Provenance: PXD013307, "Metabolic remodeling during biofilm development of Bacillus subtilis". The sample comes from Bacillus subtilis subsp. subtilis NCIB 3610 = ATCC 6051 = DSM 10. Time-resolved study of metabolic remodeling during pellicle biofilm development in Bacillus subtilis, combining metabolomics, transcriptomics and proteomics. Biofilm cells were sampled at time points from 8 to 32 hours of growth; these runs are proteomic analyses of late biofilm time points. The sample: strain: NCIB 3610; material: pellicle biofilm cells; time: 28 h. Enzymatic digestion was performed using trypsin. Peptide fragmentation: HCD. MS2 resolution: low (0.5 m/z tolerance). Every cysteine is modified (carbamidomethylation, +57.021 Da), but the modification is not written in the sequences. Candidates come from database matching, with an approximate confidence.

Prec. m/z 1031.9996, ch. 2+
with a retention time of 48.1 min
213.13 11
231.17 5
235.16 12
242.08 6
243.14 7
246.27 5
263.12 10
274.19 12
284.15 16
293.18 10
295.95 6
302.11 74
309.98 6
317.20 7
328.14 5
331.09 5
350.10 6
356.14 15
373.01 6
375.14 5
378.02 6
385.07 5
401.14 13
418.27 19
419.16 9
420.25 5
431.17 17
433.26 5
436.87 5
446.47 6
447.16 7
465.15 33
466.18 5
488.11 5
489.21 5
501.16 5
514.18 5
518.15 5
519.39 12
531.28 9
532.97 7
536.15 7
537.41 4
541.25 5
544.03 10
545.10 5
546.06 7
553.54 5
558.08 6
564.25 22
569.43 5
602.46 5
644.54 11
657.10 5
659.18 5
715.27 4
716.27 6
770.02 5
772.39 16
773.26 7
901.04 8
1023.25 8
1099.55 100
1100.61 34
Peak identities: 246.27 y2 +AR, 317.20 y3 +A, 418.27 y4 +T, 531.28 y5 +L, 644.54 y6 +L, 772.39 y8 +GA, 1099.55 y11 +PTE, 302.11 b3 +DGE, 465.15 b4 +Y, 564.25 b5 +V, 401.14 y4-NH3, 284.15 b3-H2O, 447.16 b4-H2O, 274.19 a3, 536.15 a5, 1023.25 p-H2O^2, 466.18 b4 iso1, 773.26 y8 iso1, 1100.61 y11 iso1
Peptide call: DGEYVLDGDPTEGALLTAAR (confidence 0.99)
Calculated monoisotopic mass: 2061.9855 Da | Matched intensity: 57% | Bond coverage: 10 of 19 | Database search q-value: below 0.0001 | Neutral mass: 2061.985 Da | Residues the ladder does not order: D1-E3, L6-D9, P10-E12, G13-A14, A19-R20